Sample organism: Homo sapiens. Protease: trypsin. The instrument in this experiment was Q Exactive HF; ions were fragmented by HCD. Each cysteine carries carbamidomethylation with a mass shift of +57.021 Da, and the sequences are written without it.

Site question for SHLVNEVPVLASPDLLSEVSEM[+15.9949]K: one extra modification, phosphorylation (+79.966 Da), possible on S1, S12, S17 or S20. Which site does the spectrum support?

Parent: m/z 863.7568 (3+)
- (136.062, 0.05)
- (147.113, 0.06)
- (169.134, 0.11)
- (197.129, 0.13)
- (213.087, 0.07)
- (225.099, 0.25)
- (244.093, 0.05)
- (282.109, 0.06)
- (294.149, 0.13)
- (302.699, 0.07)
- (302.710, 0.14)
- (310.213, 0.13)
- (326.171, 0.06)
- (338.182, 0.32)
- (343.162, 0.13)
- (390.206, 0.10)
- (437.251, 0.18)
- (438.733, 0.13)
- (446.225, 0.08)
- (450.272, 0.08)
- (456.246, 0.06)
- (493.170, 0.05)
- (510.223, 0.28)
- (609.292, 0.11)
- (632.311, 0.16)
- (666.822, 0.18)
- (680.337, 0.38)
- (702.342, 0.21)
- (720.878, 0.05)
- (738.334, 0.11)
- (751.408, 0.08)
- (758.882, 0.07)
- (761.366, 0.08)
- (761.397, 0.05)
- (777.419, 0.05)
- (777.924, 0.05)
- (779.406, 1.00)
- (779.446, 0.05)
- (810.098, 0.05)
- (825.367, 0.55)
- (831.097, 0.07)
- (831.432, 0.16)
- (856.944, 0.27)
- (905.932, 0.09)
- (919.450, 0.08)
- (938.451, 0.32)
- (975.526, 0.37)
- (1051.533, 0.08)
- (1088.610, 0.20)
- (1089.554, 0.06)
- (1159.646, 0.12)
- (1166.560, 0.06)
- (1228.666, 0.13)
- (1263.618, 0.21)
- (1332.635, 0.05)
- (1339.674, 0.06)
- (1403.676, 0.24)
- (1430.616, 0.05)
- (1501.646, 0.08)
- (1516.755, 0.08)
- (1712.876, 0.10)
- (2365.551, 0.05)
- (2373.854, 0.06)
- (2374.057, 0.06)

Modification site S12, peptide SHLVNEVPVLAS[+79.9663]PDLLSEVSEM[+15.9949]K. Ion evidence (y7 at 825.367, y8 at 938.451 and y11 at 1263.618) fits S12, not S17. Placement on S12 fits y4 at 510.223, y7 at 825.367 and y8 at 938.451; placement on S20 does not. Ion evidence (b6 at 680.337, b7 at 779.406 and b9 at 975.526) fits S12, not S1.

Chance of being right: 0.99
Ion assignments:
147.113 → y1
169.134 → internal-VP-CO
197.129 → internal-VP
213.087 → internal-PD
225.099 → b2
244.093 → internal-NE
294.149 → y2
310.213 → internal-PVL
326.171 → internal-EVP
338.182 → b3
343.162 → internal-VNE
390.206 → b7 2+
437.251 → b4
438.733 → b8 2+
446.225 → y4-CH4SO
456.246 → internal-LVNE
493.170 → internal-S[+79.9663]PDL
510.223 → y4
609.292 → y5
632.311 → y11 2+
666.822 → y12-H3PO4 2+
680.337 → b6
702.342 → y13-H3PO4 2+
720.878 → b14-H3PO4 2+
738.334 → y6
751.408 → a7
758.882 → y14-H3PO4 2+
761.366 → y7-CH4SO
761.397 → b7-H2O
777.419 → b15-H3PO4 2+
777.924 → b15-H3PO4 2+ 13C
779.406 → b7
825.367 → y7
831.097 → precursor-H3PO4 3+
831.432 → precursor-H3PO4 3+ 13C
856.944 → y16-H3PO4 2+
905.932 → y16 2+
938.451 → y8
975.526 → b9
1051.533 → y9
1088.610 → b10
1159.646 → b11
1166.560 → y10
1228.666 → b12-H3PO4
1263.618 → y11
1332.635 → y12-H3PO4
1403.676 → y13-H3PO4
1430.616 → y12
1501.646 → y13
1516.755 → y14-H3PO4
1712.876 → y16-H3PO4